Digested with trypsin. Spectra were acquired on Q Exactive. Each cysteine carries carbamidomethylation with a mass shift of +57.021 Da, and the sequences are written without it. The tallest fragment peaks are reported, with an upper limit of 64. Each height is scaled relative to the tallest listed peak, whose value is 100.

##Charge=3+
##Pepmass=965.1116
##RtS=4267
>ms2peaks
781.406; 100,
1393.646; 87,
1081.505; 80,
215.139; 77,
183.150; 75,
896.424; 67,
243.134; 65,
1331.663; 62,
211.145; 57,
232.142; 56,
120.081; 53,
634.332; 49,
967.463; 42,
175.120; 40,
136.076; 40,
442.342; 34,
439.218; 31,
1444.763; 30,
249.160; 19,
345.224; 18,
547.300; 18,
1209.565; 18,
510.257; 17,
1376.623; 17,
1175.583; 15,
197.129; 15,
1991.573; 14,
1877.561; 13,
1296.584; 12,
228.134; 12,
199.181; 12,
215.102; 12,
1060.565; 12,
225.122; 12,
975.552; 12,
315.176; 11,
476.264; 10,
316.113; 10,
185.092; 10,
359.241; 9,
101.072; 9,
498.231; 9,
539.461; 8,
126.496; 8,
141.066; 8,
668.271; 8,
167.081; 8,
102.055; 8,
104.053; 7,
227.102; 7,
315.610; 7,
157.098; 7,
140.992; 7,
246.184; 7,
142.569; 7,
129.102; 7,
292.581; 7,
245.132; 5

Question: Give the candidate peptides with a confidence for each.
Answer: ELVDAMNLAADENNPSQNADFSAMLGR (near certain)

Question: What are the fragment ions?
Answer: [(101.072, "Imm-Q"), (102.055, "a1"), (104.053, "Imm-M"), (120.081, "Imm-F"), (157.098, "internal PS-28"), (167.081, "internal PS-18"), (175.120, "y1"), (185.092, "internal PS"), (215.102, "internal VD"), (215.139, "a2"), (225.122, "b2-18"), (228.134, "internal NL"), (232.142, "y2"), (243.134, "b2"), (245.132, "internal ML"), (316.113, "internal ADE"), (345.224, "y3"), (439.218, "b4-18"), (476.264, "y4"), (498.231, "internal PSQNA"), (510.257, "b5-18"), (547.300, "y5"), (634.332, "y6"), (781.406, "y7"), (896.424, "y8"), (967.463, "y9"), (1081.505, "y10"), (1209.565, "y11"), (1296.584, "y12"), (1376.623, "y13-17"), (1393.646, "y13")]

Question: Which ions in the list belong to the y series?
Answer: y1, y2, y3, y4, y5, y6, y7, y8, y9, y10, y11, y12 and y13.

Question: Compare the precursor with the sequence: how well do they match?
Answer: With a calculated m/z of 965.1079, the error comes to +3.9 ppm.

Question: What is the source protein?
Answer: Flagellar biosynthetic protein FliO (FUT82_15840, A0A0B7H2Y1, Treponema phagedenis), residues 155 to 181.